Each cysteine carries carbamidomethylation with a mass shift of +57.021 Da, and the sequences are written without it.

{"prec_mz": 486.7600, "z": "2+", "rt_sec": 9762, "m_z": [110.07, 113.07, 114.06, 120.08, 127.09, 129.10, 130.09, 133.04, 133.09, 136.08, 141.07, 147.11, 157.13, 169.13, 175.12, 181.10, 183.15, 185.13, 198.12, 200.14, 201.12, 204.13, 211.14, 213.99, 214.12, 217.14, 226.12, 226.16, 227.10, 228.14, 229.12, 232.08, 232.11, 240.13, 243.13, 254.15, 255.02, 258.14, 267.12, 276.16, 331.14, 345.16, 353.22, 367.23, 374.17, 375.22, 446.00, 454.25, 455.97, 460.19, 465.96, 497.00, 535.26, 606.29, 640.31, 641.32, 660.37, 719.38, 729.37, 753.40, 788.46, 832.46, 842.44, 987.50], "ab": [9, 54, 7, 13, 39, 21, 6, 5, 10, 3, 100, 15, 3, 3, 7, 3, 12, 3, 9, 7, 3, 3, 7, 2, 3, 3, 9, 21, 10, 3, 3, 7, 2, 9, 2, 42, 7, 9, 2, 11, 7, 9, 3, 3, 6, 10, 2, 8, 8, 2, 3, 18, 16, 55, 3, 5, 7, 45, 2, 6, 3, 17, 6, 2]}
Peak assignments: 147.11 (y1 +K), 276.16 (y2 +E), 375.22 (y3 +V), 535.26 (y4 +C), 606.29 (y5 +A), 719.38 (y6 +I), 832.46 (y7 +L), 141.07 (b1 +(carb)-P), 254.15 (b2 +L), 367.23 (b3 +I), 129.10 (y1-H2O), 130.09 (y1-NH3), 258.14 (y2-H2O), 113.07 (a1), 226.16 (a2), 157.13 (int IA-CO), 185.13 (int IA), 201.12 (int VE-CO), 229.12 (int VE), 232.08 (int AC), 331.14 (int ACV), 345.16 (int IAC), 460.19 (int ACVE), 133.04 (Imm-C(cam))
Match: (carb)-PLIACVEK
Certainty: 0.90
Modified residues: carbamylation on the N-terminus
Chemical formula: C42H73N11O13S
Theoretical neutral mass: 971.5110 Da
Error: -5.7 ppm
Bond coverage: 7 of 7
Organism: Homo sapiens
Precursor neutral mass: 971.505 Da
Residues the ladder does not order: none

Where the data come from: The sample material stems from Homo sapiens. Conditions of this sample: strain: HEK293T; material: cells; method: Q Exactive, data-dependent MS/MS. Digestion enzyme: trypsin. Dissociation method: HCD.